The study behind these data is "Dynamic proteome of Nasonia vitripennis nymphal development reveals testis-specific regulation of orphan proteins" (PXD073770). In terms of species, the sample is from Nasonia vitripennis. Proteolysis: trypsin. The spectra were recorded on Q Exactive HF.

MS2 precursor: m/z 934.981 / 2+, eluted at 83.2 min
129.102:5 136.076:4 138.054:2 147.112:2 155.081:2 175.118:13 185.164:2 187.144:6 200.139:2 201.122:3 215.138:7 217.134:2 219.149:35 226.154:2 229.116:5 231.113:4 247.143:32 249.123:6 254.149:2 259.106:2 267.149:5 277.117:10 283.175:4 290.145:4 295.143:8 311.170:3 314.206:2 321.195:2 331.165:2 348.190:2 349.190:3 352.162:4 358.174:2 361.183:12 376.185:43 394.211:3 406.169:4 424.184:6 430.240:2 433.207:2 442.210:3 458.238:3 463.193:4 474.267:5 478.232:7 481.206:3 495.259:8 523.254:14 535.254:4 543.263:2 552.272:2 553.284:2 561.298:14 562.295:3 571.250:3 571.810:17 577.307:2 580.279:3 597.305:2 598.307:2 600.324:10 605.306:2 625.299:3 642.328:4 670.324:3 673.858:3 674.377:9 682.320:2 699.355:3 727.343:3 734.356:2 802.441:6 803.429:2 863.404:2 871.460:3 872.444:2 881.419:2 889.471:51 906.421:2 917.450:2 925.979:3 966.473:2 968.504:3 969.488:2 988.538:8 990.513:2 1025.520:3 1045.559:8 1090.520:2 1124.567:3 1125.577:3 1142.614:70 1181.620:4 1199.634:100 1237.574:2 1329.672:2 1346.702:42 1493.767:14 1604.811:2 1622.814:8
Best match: FVEFFGPGVSQLSIADR
P(correct): 99%
PTMs: none | Molecular formula: C87H129N21O25 | Theoretical neutral mass: 1867.9468 Da | Explained intensity: 82% | Backbone bonds with an ion: 15 of 16 | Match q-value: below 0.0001 | Residues the ladder does not order: F1-V2
Peak labels: 175.118 = y1; 290.145 = y2; 361.183 = y3; 474.267 = y4; 561.298 = y5; 674.377 = y6; 802.441 = y7; 889.471 = y8; 988.538 = y9; 1045.559 = y10; 1142.614 = y11; 571.810 = y11++; 1199.634 = y12; 600.324 = y12++; 1346.702 = y13; 673.858 = y13++; 1493.767 = y14; 1622.814 = y15; 247.143 = b2; 376.185 = b3; 523.254 = b4; 670.324 = b5; 727.343 = b6; 881.419 = b8; 871.460 = y8-H2O; 872.444 = y8-NH3; 1125.577 = y11-NH3; 1181.620 = y12-H2O; 1329.672 = y13-NH3; 1604.811 = y15-H2O; 358.174 = b3-H2O; 863.404 = b8-H2O; 219.149 = a2; 348.190 = a3; 495.259 = a4; 642.328 = a5; 925.979 = parent-H2O++; 155.081 = internal GP; 201.122 = internal LS; 229.116 = internal VE; 249.123 = internal EF-CO; 254.149 = internal PGV; 259.106 = internal EF-H2O; 267.149 = internal FF-CO; 277.117 = internal EF; 295.143 = internal FF; 311.170 = internal GPGV; 314.206 = internal LSI; 352.162 = internal FFG; 424.184 = internal EFF; 481.206 = internal EFFG